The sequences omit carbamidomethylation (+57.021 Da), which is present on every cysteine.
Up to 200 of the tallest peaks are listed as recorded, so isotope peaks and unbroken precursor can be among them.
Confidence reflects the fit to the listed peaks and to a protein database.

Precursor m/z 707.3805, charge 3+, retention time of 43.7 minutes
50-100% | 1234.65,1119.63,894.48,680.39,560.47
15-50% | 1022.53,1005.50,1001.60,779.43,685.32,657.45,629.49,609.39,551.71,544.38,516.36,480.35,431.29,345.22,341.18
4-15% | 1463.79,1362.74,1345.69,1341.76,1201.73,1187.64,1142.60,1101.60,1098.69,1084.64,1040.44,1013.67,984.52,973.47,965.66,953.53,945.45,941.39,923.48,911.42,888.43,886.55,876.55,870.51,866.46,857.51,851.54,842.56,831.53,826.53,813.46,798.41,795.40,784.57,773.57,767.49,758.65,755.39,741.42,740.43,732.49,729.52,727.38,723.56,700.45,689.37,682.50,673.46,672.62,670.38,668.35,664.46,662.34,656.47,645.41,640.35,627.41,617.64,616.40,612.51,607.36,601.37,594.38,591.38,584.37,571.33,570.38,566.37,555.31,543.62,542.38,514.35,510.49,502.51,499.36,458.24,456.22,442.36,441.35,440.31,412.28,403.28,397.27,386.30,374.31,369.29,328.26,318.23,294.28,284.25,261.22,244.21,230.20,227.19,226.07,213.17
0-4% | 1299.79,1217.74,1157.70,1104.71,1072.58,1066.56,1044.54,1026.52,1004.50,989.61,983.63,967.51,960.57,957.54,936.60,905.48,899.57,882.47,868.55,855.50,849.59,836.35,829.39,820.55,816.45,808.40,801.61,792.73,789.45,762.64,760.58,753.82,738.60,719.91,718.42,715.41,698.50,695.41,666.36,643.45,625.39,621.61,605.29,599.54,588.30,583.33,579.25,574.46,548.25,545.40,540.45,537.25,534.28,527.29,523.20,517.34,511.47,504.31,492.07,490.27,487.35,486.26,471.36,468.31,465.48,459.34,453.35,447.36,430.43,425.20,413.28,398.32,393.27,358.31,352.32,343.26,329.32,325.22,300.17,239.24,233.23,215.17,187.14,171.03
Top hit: LGLFLITQDPQDVAESVFK
Estimated confidence: 99%
Other candidates: none found
Modifications: none
Elemental formula: C98H154N22O30
Calculated mass: 2119.1201 Da
Cleavages seen: 15 of 18
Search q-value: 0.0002
Neutral mass: 2119.120 Da
Order not shown by the fragments: L1-L3, F18-K19
Matched peaks: 294.28 (y2), 393.27 (y3), 480.35 (y4), 609.39 (y5), 680.39 (y6), 341.18 (y6++), 779.43 (y7), 894.48 (y8), 1022.53 (y9), 1119.63 (y10), 560.47 (y10++), 1234.65 (y11), 1362.74 (y12), 1463.79 (y13), 732.49 (y13++), 284.25 (b3), 431.29 (b4), 544.38 (b5), 657.45 (b6), 886.55 (b8), 1001.60 (b9), 1098.69 (b10), 1341.76 (b12), 1005.50 (y9-NH3), 984.52 (b9-NH3), 403.28 (a4), 516.36 (a5), 629.49 (a6), 545.40 (b5 iso1)

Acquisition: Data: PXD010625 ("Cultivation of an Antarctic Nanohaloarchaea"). Recorded for this sample: run type: fraction series; organism: Candidatus Nanohaloarchaeum antarcticus with Halorubrum lacusprofundi (enrichment co-culture); material: cells (whole cell protein extract); extract: SDS-PAGE gel slice, in-gel trypsin digest; fraction: gel slice 52-95 kDa. Digestion: trypsin. Note that the instrument was Orbitrap Fusion Lumos. Fragment masses are of low resolution, good to about 0.5 m/z.